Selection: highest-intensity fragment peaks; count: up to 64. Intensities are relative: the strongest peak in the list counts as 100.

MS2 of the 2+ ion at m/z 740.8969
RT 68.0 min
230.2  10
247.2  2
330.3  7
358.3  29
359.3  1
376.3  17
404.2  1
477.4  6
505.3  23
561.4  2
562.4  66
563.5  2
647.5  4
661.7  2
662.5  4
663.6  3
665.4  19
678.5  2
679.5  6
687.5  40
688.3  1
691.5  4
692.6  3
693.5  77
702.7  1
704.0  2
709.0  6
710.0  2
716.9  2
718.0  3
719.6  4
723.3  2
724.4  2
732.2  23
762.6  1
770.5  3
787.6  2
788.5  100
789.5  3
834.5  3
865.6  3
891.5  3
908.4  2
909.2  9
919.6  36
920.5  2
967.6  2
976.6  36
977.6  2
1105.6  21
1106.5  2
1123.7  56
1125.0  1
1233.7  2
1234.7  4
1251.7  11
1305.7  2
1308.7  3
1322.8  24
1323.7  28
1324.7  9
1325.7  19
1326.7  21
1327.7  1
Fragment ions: y(1) at 376.3, y(4) at 691.5, y(5) at 788.5, y(6) at 919.6, y(7) at 976.6, y(8) at 1123.7, b(1) at 358.3, b(4) at 693.5, b(8) at 1105.6, y(5)-18 at 770.5, a(1) at 330.3, a(2) at 477.4, a(4) at 665.4, a(6) at 891.5, b(2) or y(2) at 505.3, y(3) or b(3) at 562.4, parent-18^2 at 732.2, y(5) iso1 at 789.5, y(6) iso1 at 920.5, y(7) iso1 at 977.6, b(8) iso1 at 1106.5
What it could be:
1. (tmt)-QFGMPEGEK(tmt) 99%
Elemental formula: C60[13C]8H107N13[15N]2O19S
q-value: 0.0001
Protein match: TBC1 domain family member 9B (TBC1D9B, Q66K14)
Residues: 147-155
Taxon: Homo sapiens
Neutral mass: 1479.779 Da

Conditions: Sample organism: Homo sapiens. The sample: run type: fraction series; strain: Jurkat; material: cells; health: T-cell acute lymphoblastic leukemia cell line; time: 4 hours; tmt channels: vehicle (DMSO) x3, ALV1 1 µM, ALV2 1 µM; fraction: 14. Proteolysis: trypsin. Fragmentation was carried out by CID, with Orbitrap Fusion Lumos as the instrument. Low-resolution MS/MS; allow 0.5 m/z on fragment masses.